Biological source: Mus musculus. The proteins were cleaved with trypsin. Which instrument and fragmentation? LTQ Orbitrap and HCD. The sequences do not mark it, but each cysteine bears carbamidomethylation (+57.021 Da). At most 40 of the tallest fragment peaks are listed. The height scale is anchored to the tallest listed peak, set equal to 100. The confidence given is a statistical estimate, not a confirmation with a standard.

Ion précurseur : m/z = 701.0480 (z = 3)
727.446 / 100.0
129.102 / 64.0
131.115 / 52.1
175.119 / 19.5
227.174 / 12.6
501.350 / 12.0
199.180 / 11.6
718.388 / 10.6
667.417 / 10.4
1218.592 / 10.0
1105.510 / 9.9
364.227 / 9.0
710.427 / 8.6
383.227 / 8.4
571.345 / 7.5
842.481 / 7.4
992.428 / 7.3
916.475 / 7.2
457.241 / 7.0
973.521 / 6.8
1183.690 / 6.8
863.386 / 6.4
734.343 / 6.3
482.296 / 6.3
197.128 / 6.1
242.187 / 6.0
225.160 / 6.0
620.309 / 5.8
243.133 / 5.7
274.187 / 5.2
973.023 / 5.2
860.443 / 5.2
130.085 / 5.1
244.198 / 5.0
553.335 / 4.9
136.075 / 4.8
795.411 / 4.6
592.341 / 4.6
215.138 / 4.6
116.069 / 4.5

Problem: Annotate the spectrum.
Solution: 129.102: a1, 136.075: imm(Y), 175.119: y1, 199.180: internal IL-CO, 215.138: internal LE-CO, 227.174: internal IL, 242.187: a2, 243.133: internal LE, 364.227: y6 2+, 383.227: internal PEK(me2), 457.241: internal GQK(me2)D, 482.296: internal PEK(me2)V, 501.350: y4, 553.335: internal PEK(me2)VA, 592.341: y10 2+, 710.427: y6-NH3, 727.446: y6, 795.411: y13 2+, 842.481: y7, 916.475: y15 2+, 973.023: y16 2+, 973.521: y16 2+ iso1, 1183.690: y10

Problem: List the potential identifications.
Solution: (me2)-QILEENYGQK(me2)DPEK(me2)VAR [90%]